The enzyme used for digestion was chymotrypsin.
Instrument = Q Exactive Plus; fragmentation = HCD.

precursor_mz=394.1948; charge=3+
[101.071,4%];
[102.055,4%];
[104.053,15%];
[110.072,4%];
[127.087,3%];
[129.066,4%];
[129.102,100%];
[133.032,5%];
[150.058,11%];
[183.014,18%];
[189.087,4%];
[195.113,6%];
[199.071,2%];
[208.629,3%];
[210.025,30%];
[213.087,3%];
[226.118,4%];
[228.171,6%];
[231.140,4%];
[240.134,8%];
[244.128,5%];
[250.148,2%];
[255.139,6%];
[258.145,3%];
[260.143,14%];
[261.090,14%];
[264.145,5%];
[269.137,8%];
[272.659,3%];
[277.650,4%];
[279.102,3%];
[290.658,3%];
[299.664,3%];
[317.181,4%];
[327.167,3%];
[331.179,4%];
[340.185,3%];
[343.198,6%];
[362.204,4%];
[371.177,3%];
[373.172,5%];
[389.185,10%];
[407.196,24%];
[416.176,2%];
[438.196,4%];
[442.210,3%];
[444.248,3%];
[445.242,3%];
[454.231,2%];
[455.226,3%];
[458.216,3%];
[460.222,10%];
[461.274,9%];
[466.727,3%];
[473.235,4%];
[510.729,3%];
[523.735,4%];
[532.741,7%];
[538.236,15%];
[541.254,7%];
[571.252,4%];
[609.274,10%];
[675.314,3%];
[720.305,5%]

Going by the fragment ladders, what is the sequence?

Precursor m/z 394.1948 at 3+ works out to 1179.563 Da neutral mass.

y series, read from the C-terminus, beginning at water plus a proton (19.018):
y1 150.058: +131.040 = M
y2 279.102: +129.044 = E
y3 407.196: +128.094 = K
y4 538.236: +131.040 = M
y5 609.274: +71.038 = A
Subtracting the last y ion from MH+: 571.30 = a gap that this step does not resolve

b series, N-terminal residue first, counted from a proton (1.007):
b2 228.171: +227.164 = a gap that may be K + V (this step gives no order)
b3 343.198: +115.027 = D
b4 444.248: +101.050 = T

The complement of y 609.274 lies 128.06 from b 444.248: Q

Combined: <gap 227.164>DTQAMKEM. These steps give only the mass of each gap.

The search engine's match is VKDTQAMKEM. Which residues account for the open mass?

227.164 Da is VK, whose residues add up to 227.163.
The peptide's calculated mass is 1179.563 Da.

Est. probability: 99%
Fragment matches:
101.071: immonium Q
102.055: immonium E
104.053: immonium M
150.058: y1
228.171: b2
261.090: y2-H2O
277.650: b5-H2O²⁺
279.102: y2
331.179: internal-AMK
343.198: b3
389.185: y3-H2O
407.196: y3
416.176: internal-DTQA
444.248: b4
460.222: internal-AMKE
473.235: internal-KDTQ
532.741: y9-NH3²⁺
538.236: y4
541.254: y9²⁺
609.274: y5
720.305: y6-NH3